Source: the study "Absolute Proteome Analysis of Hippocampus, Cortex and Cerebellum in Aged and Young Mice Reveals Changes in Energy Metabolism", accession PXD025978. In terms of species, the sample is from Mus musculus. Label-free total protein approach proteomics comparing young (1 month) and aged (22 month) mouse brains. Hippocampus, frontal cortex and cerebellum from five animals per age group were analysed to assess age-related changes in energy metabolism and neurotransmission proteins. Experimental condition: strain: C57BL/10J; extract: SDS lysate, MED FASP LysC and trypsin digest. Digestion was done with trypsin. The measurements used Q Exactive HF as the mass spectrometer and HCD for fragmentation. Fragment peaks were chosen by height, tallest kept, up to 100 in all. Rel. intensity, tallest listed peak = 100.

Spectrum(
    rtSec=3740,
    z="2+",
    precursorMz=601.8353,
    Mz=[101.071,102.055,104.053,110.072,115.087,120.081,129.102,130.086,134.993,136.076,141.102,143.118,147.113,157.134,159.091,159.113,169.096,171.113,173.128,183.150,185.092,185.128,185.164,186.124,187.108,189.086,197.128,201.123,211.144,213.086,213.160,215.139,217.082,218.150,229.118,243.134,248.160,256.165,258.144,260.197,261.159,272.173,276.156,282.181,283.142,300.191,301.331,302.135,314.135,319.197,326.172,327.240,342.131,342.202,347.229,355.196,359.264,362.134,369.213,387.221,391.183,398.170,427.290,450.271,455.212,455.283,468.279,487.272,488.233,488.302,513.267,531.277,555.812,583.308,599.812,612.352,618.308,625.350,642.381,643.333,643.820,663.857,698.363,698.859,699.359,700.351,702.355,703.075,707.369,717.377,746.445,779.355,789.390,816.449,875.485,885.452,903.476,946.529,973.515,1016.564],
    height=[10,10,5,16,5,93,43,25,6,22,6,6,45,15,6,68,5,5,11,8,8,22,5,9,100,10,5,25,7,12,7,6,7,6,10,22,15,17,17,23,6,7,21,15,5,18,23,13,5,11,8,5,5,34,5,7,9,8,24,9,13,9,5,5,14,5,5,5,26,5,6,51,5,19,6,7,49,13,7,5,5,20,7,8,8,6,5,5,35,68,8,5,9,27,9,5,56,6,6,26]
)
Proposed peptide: SVLSVVSPDTAK, probability 99%
Modifications: none | Formula: C52H91N13O19 | Precursor mass error: +0.5 ppm | Share of listed intensity explained: 47% | Bond coverage: 9 of 11 | From protein: Microtubule-associated protein 1A (Map1a, Q9QYR6) | Location: 1141-1152 | Precursor neutral mass: 1201.656 Da | Residues whose order the peaks leave open: S1-V2, P8-D9
Assigned peaks: 187.108 -> b2 | 159.113 -> a2 | 717.377 -> y7 | 903.476 -> y9 | 531.277 -> y5 | 618.308 -> y6 | 147.113 -> y1 | 129.102 -> y1-H2O | 816.449 -> y8 | 1016.564 -> y10 | 201.123 -> y2-NH3 | 130.086 -> y1-NH3 | 369.213 -> b4-H2O | 300.191 -> b3 | 282.181 -> b3-H2O | 213.086 -> int. PD | 319.197 -> y3 | 189.086 -> int. DT-CO | 387.221 -> b4 | 185.092 -> int. SP | 213.160 -> int. VL | 217.082 -> int. DT | 700.351 -> y7-NH3 | 513.267 -> y5-H2O | 218.150 -> y2 | 468.279 -> b5-H2O | 169.096 -> b2-H2O | 185.164 -> int. VL-CO | 314.135 -> int. PDT